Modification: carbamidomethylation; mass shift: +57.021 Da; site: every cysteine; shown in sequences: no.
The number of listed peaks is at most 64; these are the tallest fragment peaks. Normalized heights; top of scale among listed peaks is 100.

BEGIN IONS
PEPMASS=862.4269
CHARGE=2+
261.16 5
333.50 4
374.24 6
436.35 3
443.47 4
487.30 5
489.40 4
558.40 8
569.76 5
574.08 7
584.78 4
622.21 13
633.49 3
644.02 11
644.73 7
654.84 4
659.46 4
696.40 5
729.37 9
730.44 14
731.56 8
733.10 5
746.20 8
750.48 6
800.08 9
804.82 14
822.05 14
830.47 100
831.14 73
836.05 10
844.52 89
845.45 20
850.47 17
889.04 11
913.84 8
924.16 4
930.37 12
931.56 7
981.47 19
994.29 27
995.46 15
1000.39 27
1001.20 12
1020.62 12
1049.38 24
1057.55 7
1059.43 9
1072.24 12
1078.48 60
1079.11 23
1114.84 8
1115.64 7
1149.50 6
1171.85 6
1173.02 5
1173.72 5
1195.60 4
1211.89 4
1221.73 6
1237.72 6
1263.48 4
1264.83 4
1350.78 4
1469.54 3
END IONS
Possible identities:
1) [Delta:H(2)C(2)]-YAILNEPFKGEM[Oxidation]NR: 0.35
Neutral mass: 1722.839 Da
Explained peaks: b2+ (261.16) | b3+ (374.24) | y3+ (436.35) | b4+ (487.30) | y5+ (622.21) | b6+ (730.44) | b6+ 13C (731.56) | y6+ (750.48) | y8+ (994.29) | y8+ 13C (995.46) | y11+ (1350.78)

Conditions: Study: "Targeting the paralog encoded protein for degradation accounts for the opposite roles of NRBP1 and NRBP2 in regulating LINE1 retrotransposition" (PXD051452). Species: Homo sapiens. The protease used was trypsin. Low-resolution MS/MS; allow 0.5 m/z on fragment masses.